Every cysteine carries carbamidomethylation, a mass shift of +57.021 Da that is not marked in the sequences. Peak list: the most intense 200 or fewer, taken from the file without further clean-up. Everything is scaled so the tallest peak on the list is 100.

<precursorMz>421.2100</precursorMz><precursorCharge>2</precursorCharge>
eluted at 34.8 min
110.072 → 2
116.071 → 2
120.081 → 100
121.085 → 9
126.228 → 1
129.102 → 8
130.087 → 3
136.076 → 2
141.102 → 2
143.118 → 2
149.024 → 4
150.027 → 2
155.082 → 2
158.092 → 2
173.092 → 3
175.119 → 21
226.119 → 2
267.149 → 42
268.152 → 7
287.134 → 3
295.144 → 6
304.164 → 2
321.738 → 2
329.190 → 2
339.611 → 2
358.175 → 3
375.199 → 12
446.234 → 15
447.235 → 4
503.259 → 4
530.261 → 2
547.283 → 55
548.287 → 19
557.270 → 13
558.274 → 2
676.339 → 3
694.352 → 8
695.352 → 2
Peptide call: FFTAAER (0.90)
PTMs: none
Precursor mass error: -9.0 ppm
Explained intensity: 86%
Bonds covered: 6 of 6
Taxon: Homo sapiens
Neutral mass: 840.405 Da
What each peak is:
y(1) 175.119
y(2) 304.164
y(3) 375.199
y(4) 446.234
y(5) 547.283
y(6) 694.352
b(2) 295.144
y(1)-NH3 158.092
y(2)-NH3 287.134
y(3)-NH3 358.175
y(5)-NH3 530.261
y(6)-H2O 676.339
a(2) 267.149
int(TA-H2O) 155.082
int(TA) 173.092
imm(F) 120.081
imm(F) iso1 121.085
a(2) iso1 268.152
y(4) iso1 447.235
y(5) iso1 548.287
y(6) iso1 695.352

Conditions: This sample is of Homo sapiens origin. Fragmentation mode: HCD.